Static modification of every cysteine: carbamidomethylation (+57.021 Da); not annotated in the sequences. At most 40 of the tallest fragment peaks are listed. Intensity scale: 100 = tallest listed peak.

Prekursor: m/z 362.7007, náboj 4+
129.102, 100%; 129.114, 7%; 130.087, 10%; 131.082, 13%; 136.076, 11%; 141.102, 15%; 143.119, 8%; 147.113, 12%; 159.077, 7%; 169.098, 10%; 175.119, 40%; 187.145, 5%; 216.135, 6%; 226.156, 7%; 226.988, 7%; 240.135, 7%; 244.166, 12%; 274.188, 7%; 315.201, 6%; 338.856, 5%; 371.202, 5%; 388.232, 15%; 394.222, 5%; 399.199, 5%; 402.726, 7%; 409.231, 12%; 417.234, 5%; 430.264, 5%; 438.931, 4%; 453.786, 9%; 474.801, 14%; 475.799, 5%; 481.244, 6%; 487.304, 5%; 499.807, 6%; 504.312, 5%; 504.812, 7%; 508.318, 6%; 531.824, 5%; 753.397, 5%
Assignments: 175.119 y1 +R, 274.188 y2 +V, 388.232 y3 +N, 487.304 y4 +V, 753.397 y6 +HE, 216.135 b2 +SK, 430.264 b4 +LT, 481.244 b8(2+), 371.202 y3-17, 129.114 imm R
Proposed sequence: SKLTQHHEVNVR [99%]
Mods: none; Explained intensity: 23%; Backbone bonds with an ion: 7 of 11; Protein: Histone H1t (H1-6, P22492); Position in protein: 190-201; Species: Homo sapiens; Order taken from the database: S1-K2, L3-T4, Q5-H6, H7-E8

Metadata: Sample species: Homo sapiens. The enzyme used for digestion was trypsin. The peptide ions were fragmented by HCD; the mass spectrometer was Orbitrap Exploris 480.